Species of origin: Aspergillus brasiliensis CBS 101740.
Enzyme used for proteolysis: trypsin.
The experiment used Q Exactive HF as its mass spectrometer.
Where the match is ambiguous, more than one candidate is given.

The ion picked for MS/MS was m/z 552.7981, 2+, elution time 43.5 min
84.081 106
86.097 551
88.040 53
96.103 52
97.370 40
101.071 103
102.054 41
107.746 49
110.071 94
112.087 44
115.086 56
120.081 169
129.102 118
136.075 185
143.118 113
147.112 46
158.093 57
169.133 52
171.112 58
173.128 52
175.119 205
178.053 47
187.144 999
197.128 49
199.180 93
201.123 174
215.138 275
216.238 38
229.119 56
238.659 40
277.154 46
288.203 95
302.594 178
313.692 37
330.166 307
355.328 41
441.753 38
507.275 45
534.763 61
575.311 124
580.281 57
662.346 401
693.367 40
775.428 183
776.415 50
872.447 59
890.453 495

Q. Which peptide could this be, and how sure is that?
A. TLDISGTELR
ID confidence: secure, 99%
Alternative assignments: -

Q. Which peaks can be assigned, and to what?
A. 86.10 [Imm-L/I] | 88.04 [Imm-D] | 102.05 [Imm-E] | 112.09 [Imm-R-NH3] | 158.09 [y(1)-NH3] | 173.13 [internal IS-CO] | 175.12 [y(1)] | 187.14 [a(2)] | 197.13 [b(2)-H2O] | 201.12 [internal IS] | 215.14 [b(2)] | 229.12 [internal LD] | 288.20 [y(2)] | 330.17 [b(3)] | 575.31 [y(5)] | 662.35 [y(6)] | 775.43 [y(7)] | 872.45 [y(8)-H2O] | 890.45 [y(8)]